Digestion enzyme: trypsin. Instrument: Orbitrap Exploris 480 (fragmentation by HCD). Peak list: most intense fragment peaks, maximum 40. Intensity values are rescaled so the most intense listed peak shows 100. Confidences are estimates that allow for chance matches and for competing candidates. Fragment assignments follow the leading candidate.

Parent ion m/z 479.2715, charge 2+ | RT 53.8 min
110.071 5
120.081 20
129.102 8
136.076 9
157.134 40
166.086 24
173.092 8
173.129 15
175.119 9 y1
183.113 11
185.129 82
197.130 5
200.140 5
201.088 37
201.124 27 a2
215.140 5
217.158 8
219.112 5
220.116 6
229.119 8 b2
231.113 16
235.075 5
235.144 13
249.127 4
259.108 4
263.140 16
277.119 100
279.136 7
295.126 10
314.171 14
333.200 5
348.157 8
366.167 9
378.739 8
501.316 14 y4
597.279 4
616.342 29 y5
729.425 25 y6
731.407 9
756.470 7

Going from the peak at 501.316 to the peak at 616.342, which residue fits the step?
The spacing of 115.026 matches aspartate (D), whose residue mass is 115.027.

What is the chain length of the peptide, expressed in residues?
The peptide has 8 residues.

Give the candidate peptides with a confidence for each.
- EVIDNVIR, 95%